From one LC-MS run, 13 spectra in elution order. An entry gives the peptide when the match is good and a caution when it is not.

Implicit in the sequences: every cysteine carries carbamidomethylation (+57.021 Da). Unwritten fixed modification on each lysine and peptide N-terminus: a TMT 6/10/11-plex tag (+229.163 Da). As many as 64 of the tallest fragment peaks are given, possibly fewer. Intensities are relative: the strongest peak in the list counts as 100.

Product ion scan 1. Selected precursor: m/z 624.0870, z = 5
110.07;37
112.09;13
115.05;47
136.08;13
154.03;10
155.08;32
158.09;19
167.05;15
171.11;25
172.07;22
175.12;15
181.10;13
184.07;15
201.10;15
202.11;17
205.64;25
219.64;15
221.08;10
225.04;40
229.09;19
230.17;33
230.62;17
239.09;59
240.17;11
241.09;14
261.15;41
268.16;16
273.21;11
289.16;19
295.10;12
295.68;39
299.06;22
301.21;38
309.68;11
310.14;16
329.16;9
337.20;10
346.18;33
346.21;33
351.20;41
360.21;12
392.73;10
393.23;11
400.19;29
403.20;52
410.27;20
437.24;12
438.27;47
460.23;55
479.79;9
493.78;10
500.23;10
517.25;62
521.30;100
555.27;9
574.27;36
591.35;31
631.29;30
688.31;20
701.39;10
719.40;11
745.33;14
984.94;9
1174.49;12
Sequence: AHT(+79.97)PTPGIYM(+15.99)GRPTHSGGGGGGGGGGGGGGGGR
Probability: 0.99
From protein: Transformer-2 protein homolog alpha (TRA2A, Q13595) | Species: Homo sapiens
Peak identities:
| m/z | ion |
|---|---|
| 521.30 | b3-H3PO4 |
| 517.25 | y7 |
| 460.23 | y6 |
| 403.20 | y5 |
| 115.05 | GG internal |
| 438.27 | b2 |
| 261.15 | b3-H3PO4++ |
| 301.21 | b1 |
| 110.07 | imm H |
| 574.27 | y8 |
| 346.18 | y4 |
| 230.17 | intact tag |
| 155.08 | PG internal |
| 631.29 | y9 |
| 400.19 | b5-H2O++ |
| 171.11 | GI internal |
| 172.07 | GGG internal |
| 688.31 | y10 |
| 410.27 | a2 |
| 229.09 | GGGG internal |
| 158.09 | y1-NH3 |
| 289.16 | y3 |
| 230.62 | y6++ |
| 202.11 | y5++ |
| 310.14 | b3++ |
| 268.16 | PGI internal |
| 175.12 | y1 |
| 219.64 | b2++ |
| 745.33 | y11 |
| 136.08 | imm Y |
| 112.09 | imm R-NH3 |
| 437.24 | b7-H3PO4++ |
| 360.21 | b5-H3PO4++ |
| 1174.49 | y18 |
| 309.68 | b4-H3PO4++ |
| 273.21 | a1 |
| 719.40 | b5-H3PO4 |
| 493.78 | b8-H3PO4++ |
| 329.16 | y4-NH3 |

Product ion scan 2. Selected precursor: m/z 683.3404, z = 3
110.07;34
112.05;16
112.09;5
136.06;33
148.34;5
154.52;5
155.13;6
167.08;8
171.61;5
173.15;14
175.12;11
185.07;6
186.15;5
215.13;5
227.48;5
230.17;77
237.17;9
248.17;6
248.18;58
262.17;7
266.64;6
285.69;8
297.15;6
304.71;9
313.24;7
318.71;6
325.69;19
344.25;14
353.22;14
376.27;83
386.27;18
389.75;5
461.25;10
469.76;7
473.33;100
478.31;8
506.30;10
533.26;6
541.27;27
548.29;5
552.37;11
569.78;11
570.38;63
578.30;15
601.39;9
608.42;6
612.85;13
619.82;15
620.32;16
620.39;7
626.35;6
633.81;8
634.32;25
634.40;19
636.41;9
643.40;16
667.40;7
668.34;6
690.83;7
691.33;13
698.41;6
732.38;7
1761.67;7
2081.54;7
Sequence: RHLS(+79.97)TCDGQNPPK
Probability: 0.98
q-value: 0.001 | From protein: NF-kappa-B-repressing factor (NKRF, O15226) | Species: Homo sapiens
Peak identities:
| m/z | ion |
|---|---|
| 473.33 | y2 |
| 376.27 | y1 |
| 230.17 | intact tag |
| 570.38 | y3 |
| 110.07 | imm H |
| 541.27 | b7-H3PO4++ |
| 386.27 | b1 |
| 353.22 | b4-H3PO4++ |
| 552.37 | y3-H2O |
| 569.78 | b8-H3PO4++ |
| 506.30 | b2-NH3 |
| 636.41 | b3 |
| 237.17 | y2++ |
| 633.81 | b9-H3PO4++ |
| 285.69 | y3++ |
| 667.40 | y4-NH3 |
| 690.83 | b10-H3PO4++ |
| 262.17 | b2++ |
| 318.71 | b3++ |
| 608.42 | a3 |
| 112.09 | imm R-NH3 |

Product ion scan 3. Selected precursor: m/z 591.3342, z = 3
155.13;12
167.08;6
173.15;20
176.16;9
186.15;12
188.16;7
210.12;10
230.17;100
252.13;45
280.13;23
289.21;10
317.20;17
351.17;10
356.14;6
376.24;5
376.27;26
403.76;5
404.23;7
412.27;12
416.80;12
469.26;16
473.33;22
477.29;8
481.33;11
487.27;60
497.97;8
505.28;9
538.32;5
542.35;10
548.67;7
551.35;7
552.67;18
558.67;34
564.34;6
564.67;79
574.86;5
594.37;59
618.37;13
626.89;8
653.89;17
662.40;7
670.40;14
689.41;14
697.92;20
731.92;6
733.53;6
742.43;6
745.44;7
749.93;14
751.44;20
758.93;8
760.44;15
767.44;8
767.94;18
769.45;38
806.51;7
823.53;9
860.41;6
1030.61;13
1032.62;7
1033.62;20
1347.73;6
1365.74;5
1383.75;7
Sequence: SST(+79.97)PEEVKK
Probability: 0.98
From protein: Cofilin-1 (CFL1, P23528) | Species: Homo sapiens
Peak identities:
| m/z | ion |
|---|---|
| 230.17 | intact tag |
| 487.27 | b3-H3PO4 |
| 594.37 | y6++ |
| 558.67 | parent-H3PO4+++ |
| 376.27 | y1 |
| 317.20 | b1 |
| 416.80 | y3++ |
| 481.33 | y4++ |
| 289.21 | a1 |
| 404.23 | b2 |
| 356.14 | PEE internal |
| 733.53 | y2 |
| 376.24 | a2 |

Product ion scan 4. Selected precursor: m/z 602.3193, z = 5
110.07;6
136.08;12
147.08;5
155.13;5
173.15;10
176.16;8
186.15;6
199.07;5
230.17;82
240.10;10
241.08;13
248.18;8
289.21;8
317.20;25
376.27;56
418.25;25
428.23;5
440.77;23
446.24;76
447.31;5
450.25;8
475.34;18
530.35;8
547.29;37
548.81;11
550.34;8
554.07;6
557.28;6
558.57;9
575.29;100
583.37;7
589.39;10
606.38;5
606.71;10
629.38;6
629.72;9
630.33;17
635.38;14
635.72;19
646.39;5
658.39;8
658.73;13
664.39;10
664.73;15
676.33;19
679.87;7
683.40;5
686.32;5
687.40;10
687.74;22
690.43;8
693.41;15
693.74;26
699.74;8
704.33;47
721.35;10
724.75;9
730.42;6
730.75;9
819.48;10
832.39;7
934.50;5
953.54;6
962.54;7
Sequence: SEEEQS(+79.97)SSSVKKDETNVK
Probability: 0.30
Also possible: SEEEQSS(+79.97)SSVKKDETNVK (prob. 0.25); SEEEQSSS(+79.97)SVKKDETNVK (prob. 0.20); SEEEQSSSS(+79.97)VKKDETNVK (prob. 0.20)
Positional isomers that this scan does not fully resolve.
From protein: Heterogeneous nuclear ribonucleoproteins C1/C2 (HNRNPC, P07910) | Species: Homo sapiens
Peak identities under the best match:
| m/z | ion |
|---|---|
| 575.29 | b3 |
| 230.17 | intact tag |
| 446.24 | b2 |
| 376.27 | y1 |
| 704.33 | b4 |
| 547.29 | a3 |
| 317.20 | b1 |
| 418.25 | a2 |
| 676.33 | a4 |
| 475.34 | y2 |
| 819.48 | y5 |
| 589.39 | y3 |
| 690.43 | y4 |
| 550.34 | y8+++ |
| 289.21 | a1 |
| 832.39 | b5 |
| 583.37 | y9+++ |
| 557.28 | b3-H2O |
| 934.50 | y6 |
| 646.39 | y7++ |
| 686.32 | b4-H2O |
| 428.23 | b2-H2O |

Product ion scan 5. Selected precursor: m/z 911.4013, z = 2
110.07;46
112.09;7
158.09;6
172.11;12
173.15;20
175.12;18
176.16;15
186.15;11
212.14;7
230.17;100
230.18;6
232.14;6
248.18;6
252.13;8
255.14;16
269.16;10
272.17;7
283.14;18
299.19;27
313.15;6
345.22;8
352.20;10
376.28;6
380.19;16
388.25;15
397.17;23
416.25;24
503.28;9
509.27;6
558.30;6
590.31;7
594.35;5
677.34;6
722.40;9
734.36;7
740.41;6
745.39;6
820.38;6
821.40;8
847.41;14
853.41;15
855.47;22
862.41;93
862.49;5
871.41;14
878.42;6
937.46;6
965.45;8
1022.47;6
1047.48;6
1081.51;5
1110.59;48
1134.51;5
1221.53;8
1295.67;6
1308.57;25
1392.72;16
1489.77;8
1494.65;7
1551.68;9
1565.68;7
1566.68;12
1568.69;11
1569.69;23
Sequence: WSSSGSGSGSGSGS(+79.97)LGR
Probability: 0.50
Also possible: WSSSGSGSGSGS(+79.97)GSLGR (prob. 0.40); WSSSGSGSGS(+79.97)GSGSLGR (prob. 0.05)
Positional isomers that this scan does not fully resolve.
From protein: Palmitoyltransferase ZDHHC18 (ZDHHC18, Q9NUE0) | Species: Homo sapiens
Peak identities under the best match:
| m/z | ion |
|---|---|
| 230.17 | intact tag |
| 862.41 | parent-H3PO4++ |
| 1308.57 | y16-H3PO4 |
| 416.25 | b1 |
| 175.12 | y1 |
| 380.19 | y9-H3PO4++ |
| 388.25 | a1 |
| 503.28 | b2 |
| 345.22 | y3 |
| 965.45 | b8 |
| 821.40 | b6 |
| 1221.53 | y15-H3PO4 |
| 112.09 | imm R-NH3 |
| 590.31 | b3 |
| 734.36 | b5 |
| 232.14 | y2 |
| 1047.48 | y13-H3PO4 |
| 158.09 | y1-NH3 |
| 878.42 | b7 |
| 1022.47 | b9 |
| 677.34 | b4 |
| 937.46 | a8 |
| 558.30 | y6-H3PO4 |
| 1134.51 | y14-H3PO4 |

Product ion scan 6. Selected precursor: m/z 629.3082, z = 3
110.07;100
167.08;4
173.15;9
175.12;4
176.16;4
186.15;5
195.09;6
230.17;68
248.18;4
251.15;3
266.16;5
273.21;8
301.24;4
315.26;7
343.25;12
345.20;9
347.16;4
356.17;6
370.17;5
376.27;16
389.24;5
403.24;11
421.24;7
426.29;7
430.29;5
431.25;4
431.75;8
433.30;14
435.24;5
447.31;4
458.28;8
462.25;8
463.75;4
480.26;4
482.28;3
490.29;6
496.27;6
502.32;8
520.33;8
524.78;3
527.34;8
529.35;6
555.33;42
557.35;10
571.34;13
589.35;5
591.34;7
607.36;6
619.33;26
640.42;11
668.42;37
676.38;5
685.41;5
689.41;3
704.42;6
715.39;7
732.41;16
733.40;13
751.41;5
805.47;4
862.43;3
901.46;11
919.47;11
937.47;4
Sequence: LM(+15.99)ELHGEGS(+79.97)SSGK
Probability: 0.80
Also possible: LM(+15.99)ELHGEGSS(+79.97)SGK (prob. 0.15)
Positional isomers that this scan does not fully resolve.
From protein: Small ribosomal subunit protein eS1 (RPS3A, P61247) | Species: Homo sapiens
Peak identities under the best match:
| m/z | ion |
|---|---|
| 110.07 | imm H |
| 230.17 | intact tag |
| 555.33 | b3-CH4SO |
| 668.42 | b4-CH4SO |
| 619.33 | b3 |
| 376.27 | y1 |
| 732.41 | b4 |
| 433.30 | y2 |
| 733.40 | y6-H3PO4 |
| 343.25 | b1 |
| 919.47 | y8-H3PO4 |
| 502.32 | y3-H2O |
| 520.33 | y3 |
| 315.26 | a1 |
| 426.29 | b2-CH4SO |
| 591.34 | a3 |
| 607.36 | y4 |
| 704.42 | a4 |
| 195.09 | HG internal |
| 490.29 | b2 |
| 589.35 | y4-H2O |
| 676.38 | y5-H3PO4 |
| 435.24 | b5++ |
| 463.75 | b6++ |
| 805.47 | b5-CH4SO |
| 251.15 | LH internal |

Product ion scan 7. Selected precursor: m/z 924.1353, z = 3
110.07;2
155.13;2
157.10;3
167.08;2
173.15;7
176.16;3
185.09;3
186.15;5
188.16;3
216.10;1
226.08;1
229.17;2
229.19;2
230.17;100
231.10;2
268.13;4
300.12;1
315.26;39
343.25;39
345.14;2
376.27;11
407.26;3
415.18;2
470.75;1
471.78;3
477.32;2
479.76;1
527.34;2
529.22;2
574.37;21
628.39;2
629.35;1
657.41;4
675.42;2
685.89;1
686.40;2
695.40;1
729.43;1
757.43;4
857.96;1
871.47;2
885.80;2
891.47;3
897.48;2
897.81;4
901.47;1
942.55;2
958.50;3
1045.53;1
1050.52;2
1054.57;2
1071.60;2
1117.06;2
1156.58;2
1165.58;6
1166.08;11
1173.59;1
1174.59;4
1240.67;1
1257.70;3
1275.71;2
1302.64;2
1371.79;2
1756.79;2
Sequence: IPSTENSSQEISVEERT(+79.97)PTK
Probability: 0.95
From protein: Msx2-interacting protein (SPEN, Q96T58) | Species: Homo sapiens
Peak identities:
| m/z | ion |
|---|---|
| 230.17 | intact tag |
| 315.26 | a1 |
| 343.25 | b1 |
| 574.37 | y3 |
| 1166.08 | y19-H3PO4++ isotope |
| 376.27 | y1 |
| 1165.58 | y19-H3PO4++ |
| 757.43 | b5 |
| 657.41 | y4-H3PO4 |
| 891.47 | parent-H3PO4+++ |
| 1257.70 | y9-H3PO4 |
| 958.50 | b7 |
| 157.10 | PS-CO internal |
| 185.09 | PS internal |
| 407.26 | y5-H3PO4++ |
| 471.78 | y6-H3PO4++ |
| 942.55 | y6-H3PO4 |
| 628.39 | b4 |
| 871.47 | b6 |
| 167.08 | PS-H2O internal |
| 477.32 | y2 |
| 415.18 | PSTE internal |
| 527.34 | b3 |
| 345.14 | TEN internal |
| 1302.64 | b10 |
| 529.22 | PSTEN internal |
| 686.40 | y10-H3PO4++ isotope |
| 1071.60 | y7-H3PO4 |
| 1117.06 | y18-H3PO4++ |
| 231.10 | TE internal |
| 729.43 | a5 |
| 901.47 | y14-H3PO4++ |
| 1045.53 | b8 |
| 629.35 | y9-H3PO4++ |
| 216.10 | SQ internal |
| 685.89 | y10-H3PO4++ |
| 1173.59 | b9 |
| 857.96 | y13-H3PO4++ |

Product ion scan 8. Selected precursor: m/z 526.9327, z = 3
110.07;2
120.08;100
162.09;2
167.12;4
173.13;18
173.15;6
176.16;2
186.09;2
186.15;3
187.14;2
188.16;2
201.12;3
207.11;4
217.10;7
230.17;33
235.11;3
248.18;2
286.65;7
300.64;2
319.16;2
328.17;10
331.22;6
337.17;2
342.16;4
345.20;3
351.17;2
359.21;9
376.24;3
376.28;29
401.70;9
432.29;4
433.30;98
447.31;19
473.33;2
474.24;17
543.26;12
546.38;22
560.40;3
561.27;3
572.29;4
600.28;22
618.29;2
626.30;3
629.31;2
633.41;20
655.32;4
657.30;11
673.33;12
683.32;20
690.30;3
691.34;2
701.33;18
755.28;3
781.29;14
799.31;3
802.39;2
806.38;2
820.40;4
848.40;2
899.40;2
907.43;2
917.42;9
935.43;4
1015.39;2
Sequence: EDS(+79.97)GTFSLGK
Probability: 0.70
Also possible: EDSGT(+79.97)FSLGK (prob. 0.30)
Positional isomers that this scan does not fully resolve.
From protein: Interferon-inducible double-stranded RNA-dependent protein kinase activator A (PRKRA, O75569) | Species: Homo sapiens
Peak identities under the best match:
| m/z | ion |
|---|---|
| 120.08 | imm F |
| 433.30 | y2 |
| 230.17 | intact tag |
| 376.28 | y1 |
| 600.28 | b4-H3PO4 |
| 546.38 | y3 |
| 633.41 | y4 |
| 701.33 | b5-H3PO4 |
| 173.13 | SL-CO internal |
| 474.24 | b2 |
| 781.29 | b5-H2O |
| 543.26 | b3-H3PO4 |
| 359.21 | b1 |
| 217.10 | FS-H2O internal |
| 331.22 | a1 |
| 207.11 | FS-CO internal |
| 935.43 | b7-H3PO4 |
| 799.31 | b5 |
| 235.11 | FS internal |
| 201.12 | SL internal |
| 1015.39 | b7-H2O |
| 848.40 | b6-H3PO4 |

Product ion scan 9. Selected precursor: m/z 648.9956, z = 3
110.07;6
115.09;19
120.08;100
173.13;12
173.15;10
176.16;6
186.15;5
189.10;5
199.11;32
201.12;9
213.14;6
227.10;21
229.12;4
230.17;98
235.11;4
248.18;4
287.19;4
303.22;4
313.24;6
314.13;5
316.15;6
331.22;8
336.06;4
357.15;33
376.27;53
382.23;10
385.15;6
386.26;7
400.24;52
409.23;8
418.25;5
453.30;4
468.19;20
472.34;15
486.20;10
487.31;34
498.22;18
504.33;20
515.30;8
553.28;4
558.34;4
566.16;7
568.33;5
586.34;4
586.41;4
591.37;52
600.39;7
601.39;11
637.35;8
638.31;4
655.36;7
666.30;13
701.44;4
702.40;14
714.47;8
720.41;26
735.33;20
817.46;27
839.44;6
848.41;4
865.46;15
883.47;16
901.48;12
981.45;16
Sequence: TS(+79.97)PASLDFPESQK
Probability: 0.95
From protein: Chromosome alignment-maintaining phosphoprotein 1 (CHAMP1, Q96JM3) | Species: Homo sapiens
Peak identities:
| m/z | ion |
|---|---|
| 120.08 | imm F |
| 230.17 | intact tag |
| 376.27 | y1 |
| 591.37 | y3 |
| 400.24 | b2-H3PO4 |
| 487.31 | y2-NH3 |
| 199.11 | PE-CO internal |
| 817.46 | y5 |
| 720.41 | y4 |
| 227.10 | PE internal |
| 735.33 | b5-H2O |
| 504.33 | y2 |
| 498.22 | b2 |
| 981.45 | b7 |
| 883.47 | b7-H3PO4 |
| 702.40 | y4-H2O |
| 666.30 | b4 |
| 173.13 | SL-CO internal |
| 201.12 | SL internal |
| 331.22 | b1 |
| 409.23 | y5++ |
| 655.36 | b5-H3PO4 |
| 316.15 | SLD internal |
| 314.13 | PES internal |
| 568.33 | b4-H3PO4 |
| 229.12 | LD internal |
| 303.22 | a1 |
| 848.41 | b6-H2O |
| 638.31 | a4 |

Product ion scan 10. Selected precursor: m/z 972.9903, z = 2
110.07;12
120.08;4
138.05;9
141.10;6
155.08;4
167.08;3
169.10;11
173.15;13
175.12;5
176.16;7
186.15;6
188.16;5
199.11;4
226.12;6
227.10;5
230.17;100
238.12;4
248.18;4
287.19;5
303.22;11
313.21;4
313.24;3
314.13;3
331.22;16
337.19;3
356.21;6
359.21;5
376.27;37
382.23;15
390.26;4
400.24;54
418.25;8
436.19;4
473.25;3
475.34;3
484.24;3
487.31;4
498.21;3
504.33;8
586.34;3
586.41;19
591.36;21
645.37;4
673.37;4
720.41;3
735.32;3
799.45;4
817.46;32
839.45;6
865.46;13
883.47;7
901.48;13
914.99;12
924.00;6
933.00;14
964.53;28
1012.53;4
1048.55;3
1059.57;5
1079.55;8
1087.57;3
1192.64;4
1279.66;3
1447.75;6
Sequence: TS(+79.97)PASLDFPESQK
Probability: 0.95
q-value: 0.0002 | From protein: Chromosome alignment-maintaining phosphoprotein 1 (CHAMP1, Q96JM3) | Species: Homo sapiens
Peak identities:
| m/z | ion |
|---|---|
| 230.17 | intact tag |
| 400.24 | b2-H3PO4 |
| 376.27 | y1 |
| 817.46 | y5 |
| 964.53 | y6 |
| 591.36 | y3 |
| 331.22 | b1 |
| 303.22 | a1 |
| 169.10 | PA internal |
| 504.33 | y2 |
| 1079.55 | y7 |
| 883.47 | b7-H3PO4 |
| 1447.75 | y11 |
| 924.00 | parent-H3PO4++ |
| 141.10 | PA-CO internal |
| 227.10 | PE internal |
| 120.08 | imm F |
| 199.11 | PE-CO internal |
| 1192.64 | y8 |
| 799.45 | y5-H2O |
| 487.31 | y2-NH3 |
| 498.21 | b2 |
| 1279.66 | y9 |
| 720.41 | y4 |
| 314.13 | PES internal |
| 735.32 | b5-H2O |
| 484.24 | PASLD internal |

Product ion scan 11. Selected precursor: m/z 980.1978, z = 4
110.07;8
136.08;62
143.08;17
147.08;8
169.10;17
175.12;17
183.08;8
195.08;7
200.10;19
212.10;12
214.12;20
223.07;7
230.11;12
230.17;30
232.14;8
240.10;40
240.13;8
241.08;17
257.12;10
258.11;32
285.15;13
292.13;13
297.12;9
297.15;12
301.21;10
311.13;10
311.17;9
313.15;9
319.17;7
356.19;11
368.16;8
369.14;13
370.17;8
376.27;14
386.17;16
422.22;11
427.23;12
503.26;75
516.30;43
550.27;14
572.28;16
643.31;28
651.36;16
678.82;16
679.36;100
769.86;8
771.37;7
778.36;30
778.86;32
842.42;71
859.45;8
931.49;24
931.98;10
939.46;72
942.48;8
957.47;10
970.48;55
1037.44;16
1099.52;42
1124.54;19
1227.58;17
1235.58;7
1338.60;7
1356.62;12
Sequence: ASQYYQEQEQAAAAAAAASTQAQQGQPAQAS(+79.97)PSSGR
Probability: 0.90
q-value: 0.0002 | From protein: Ubiquitin carboxyl-terminal hydrolase MINDY-2 (MINDY2, Q8NBR6) | Species: Homo sapiens
Peak identities:
| m/z | ion |
|---|---|
| 679.36 | b4 |
| 503.26 | y5 |
| 939.46 | y10-H3PO4 |
| 842.42 | b5 |
| 136.08 | imm Y |
| 970.48 | b6 |
| 516.30 | b3 |
| 1099.52 | b7 |
| 240.10 | QE-H2O internal |
| 258.11 | QE internal |
| 230.17 | intact tag |
| 643.31 | y7-H3PO4 |
| 214.12 | AAA internal |
| 1124.54 | y12-H3PO4 |
| 200.10 | QA internal |
| 1227.58 | b8 |
| 169.10 | PA internal |
| 175.12 | y1 |
| 143.08 | AA internal |
| 572.28 | y6-H3PO4 |
| 1037.44 | y10 |
| 386.17 | QEQ internal |
| 651.36 | a4 |
| 285.15 | AAAA internal |
| 292.13 | QY internal |
| 1356.62 | b9 |
| 230.11 | TQ internal |
| 297.15 | QPA internal |
| 212.10 | TQ-H2O internal |
| 257.12 | QQ internal |
| 301.21 | b1 |
| 368.16 | QEQ-H2O internal |
| 942.48 | a6 |
| 232.14 | y2 |
| 771.37 | y8-H3PO4 |
| 319.17 | y3 |

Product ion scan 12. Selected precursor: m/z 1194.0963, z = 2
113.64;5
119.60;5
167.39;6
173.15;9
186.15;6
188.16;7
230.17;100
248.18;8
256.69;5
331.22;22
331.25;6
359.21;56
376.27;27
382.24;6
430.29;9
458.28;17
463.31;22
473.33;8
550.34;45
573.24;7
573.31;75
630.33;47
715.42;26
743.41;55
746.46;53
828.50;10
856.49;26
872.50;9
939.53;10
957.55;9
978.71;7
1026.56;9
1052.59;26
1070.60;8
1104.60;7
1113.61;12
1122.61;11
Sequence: EVDGLLTSEPM(+15.99)GS(+79.97)PVSSK
Probability: 0.90
Also possible: EVDGLLTS(+79.97)EPM(+15.99)GSPVSSK (prob. 0.05)
Positional isomers that this scan does not fully resolve.
From protein: Ataxin-2-like protein (ATXN2L, Q8WWM7) | Species: Homo sapiens
Peak identities under the best match:
| m/z | ion |
|---|---|
| 230.17 | intact tag |
| 573.31 | b3 |
| 359.21 | b1 |
| 743.41 | b5 |
| 746.46 | y5 |
| 630.33 | b4 |
| 550.34 | y3 |
| 376.27 | y1 |
| 715.42 | a5 |
| 856.49 | b6 |
| 463.31 | y2 |
| 331.22 | a1 |
| 458.28 | b2 |
| 939.53 | b7-H2O |
| 828.50 | a6 |
| 872.50 | y7-H3PO4 |
| 957.55 | b7 |
| 1026.56 | b8-H2O |
| 430.29 | a2 |

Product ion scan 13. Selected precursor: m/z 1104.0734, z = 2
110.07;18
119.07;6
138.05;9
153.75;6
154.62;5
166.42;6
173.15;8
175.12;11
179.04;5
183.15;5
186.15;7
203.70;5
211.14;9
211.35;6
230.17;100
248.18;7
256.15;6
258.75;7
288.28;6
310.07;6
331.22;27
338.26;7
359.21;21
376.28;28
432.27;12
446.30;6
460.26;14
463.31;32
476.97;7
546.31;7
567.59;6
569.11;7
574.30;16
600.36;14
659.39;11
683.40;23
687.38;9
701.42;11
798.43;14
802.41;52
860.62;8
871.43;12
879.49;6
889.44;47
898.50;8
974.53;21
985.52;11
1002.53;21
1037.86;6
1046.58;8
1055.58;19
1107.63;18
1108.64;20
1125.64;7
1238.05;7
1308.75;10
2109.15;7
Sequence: ETNLDSLPLVDT(+79.97)HSK
Probability: 0.99
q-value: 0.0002 | From protein: Vimentin (VIM, P08670) | Species: Homo sapiens
Peak identities:
| m/z | ion |
|---|---|
| 230.17 | intact tag |
| 802.41 | b5 |
| 889.44 | b6 |
| 463.31 | y2 |
| 376.28 | y1 |
| 331.22 | a1 |
| 683.40 | y4-H3PO4 |
| 974.53 | a7 |
| 1002.53 | b7 |
| 359.21 | b1 |
| 1108.64 | y8-H3PO4 isotope |
| 1107.63 | y8-H3PO4 |
| 110.07 | imm H |
| 574.30 | b3 |
| 460.26 | b2 |
| 798.43 | y5-H3PO4 |
| 600.36 | y3 |
| 432.27 | a2 |
| 871.43 | b6-H2O |
| 659.39 | a4 |
| 211.14 | LP internal |
| 687.38 | b4 |
| 546.31 | a3 |
| 183.15 | LP-CO internal |

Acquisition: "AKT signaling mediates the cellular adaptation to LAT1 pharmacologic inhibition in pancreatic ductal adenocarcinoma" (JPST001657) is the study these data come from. The sample under study is from Homo sapiens. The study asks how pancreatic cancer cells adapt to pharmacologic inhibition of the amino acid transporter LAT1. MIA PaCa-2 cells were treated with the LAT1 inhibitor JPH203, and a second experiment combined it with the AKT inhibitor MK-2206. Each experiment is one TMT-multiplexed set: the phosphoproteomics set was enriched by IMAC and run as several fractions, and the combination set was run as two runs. Digestion protease: trypsin. The instrument in this experiment was Q Exactive.